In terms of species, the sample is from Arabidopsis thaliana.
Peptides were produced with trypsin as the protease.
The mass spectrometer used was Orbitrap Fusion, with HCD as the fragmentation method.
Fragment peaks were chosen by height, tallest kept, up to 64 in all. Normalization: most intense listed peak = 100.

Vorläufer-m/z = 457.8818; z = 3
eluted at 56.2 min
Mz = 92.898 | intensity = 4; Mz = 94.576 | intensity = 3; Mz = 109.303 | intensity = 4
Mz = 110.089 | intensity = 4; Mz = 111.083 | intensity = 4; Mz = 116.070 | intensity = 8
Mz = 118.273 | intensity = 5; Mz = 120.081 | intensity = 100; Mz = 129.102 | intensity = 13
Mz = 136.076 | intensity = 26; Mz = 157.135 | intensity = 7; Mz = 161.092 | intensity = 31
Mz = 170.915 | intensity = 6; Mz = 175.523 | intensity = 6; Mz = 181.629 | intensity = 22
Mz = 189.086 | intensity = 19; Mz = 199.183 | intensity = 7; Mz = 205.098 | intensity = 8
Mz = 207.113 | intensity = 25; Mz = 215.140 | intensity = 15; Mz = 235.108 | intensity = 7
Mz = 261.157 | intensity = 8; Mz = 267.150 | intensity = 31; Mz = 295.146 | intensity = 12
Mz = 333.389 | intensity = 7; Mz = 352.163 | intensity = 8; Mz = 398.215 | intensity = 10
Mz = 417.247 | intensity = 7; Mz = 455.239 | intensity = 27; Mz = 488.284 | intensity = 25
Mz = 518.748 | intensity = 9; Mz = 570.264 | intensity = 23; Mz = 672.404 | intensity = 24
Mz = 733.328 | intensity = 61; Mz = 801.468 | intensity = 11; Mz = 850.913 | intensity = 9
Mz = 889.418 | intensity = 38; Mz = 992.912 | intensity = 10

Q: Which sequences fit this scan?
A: TSFFGVYDGHGGK
Confidence: confident, 99%

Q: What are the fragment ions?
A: 261.16 y(3), 398.22 y(4), 455.24 y(5), 570.26 y(6), 733.33 y(7), 889.42 y(9), 518.75 y(10)++, 189.09 b(2), 129.10 y(1)-H2O, 161.09 a(2), 205.10 FG internal, 207.11 SF-CO internal, 235.11 SF internal, 267.15 FF-CO internal, 295.15 FF internal, 120.08 F immonium, 136.08 Y immonium

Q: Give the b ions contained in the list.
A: b2.

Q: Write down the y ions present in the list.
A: y3, y4, y5, y6, y7, y9 and y10.